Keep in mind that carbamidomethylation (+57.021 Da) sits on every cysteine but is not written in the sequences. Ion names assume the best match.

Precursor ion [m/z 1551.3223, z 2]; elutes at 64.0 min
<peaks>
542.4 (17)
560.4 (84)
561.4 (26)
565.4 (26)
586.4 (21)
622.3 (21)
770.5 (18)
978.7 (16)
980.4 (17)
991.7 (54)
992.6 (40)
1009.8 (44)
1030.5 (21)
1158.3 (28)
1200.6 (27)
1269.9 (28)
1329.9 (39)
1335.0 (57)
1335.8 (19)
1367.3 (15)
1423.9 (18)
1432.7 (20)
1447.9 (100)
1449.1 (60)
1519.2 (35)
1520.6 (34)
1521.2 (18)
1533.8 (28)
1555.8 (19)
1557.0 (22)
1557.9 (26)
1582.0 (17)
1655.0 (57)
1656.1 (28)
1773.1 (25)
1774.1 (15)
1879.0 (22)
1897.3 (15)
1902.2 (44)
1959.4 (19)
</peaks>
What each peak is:
y5-H2O: 542.4
y5: 560.4
y5 13C: 561.4
b5: 565.4
b6: 622.3
y7-H2O: 770.5
b18^2: 980.4
b9-H2O: 991.7
b9-H2O 13C: 992.6
b9: 1009.8
y9: 1030.5
y11: 1200.6
y12: 1329.9
b12: 1335.0
b12 13C: 1335.8
y26^2: 1432.7
b13: 1447.9
b13 13C: 1449.1
y14: 1555.8
y14 13C: 1557.0
y15: 1655.0
y15 13C: 1656.1
b16: 1773.1
b16 13C: 1774.1
y17-H2O: 1879.0
y17: 1897.3
b17: 1902.2
b18: 1959.4
Best match: [Delta:H(2)C(2)]-LVLNVGYSHPVEIVPEEGIEIEVPSQTK, 35%
Observed mass: 3100.630 Da

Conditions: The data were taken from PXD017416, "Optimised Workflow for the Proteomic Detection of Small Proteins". Sample from Bacillus subtilis subsp. subtilis str. 168. The sample: strain: 168 trp+; material: cells (intracellular proteins); extract: Lys-C digest; method: LTQ Orbitrap Elite, CID. The fragmentation method was CID. Fragment tolerance: 0.5 m/z.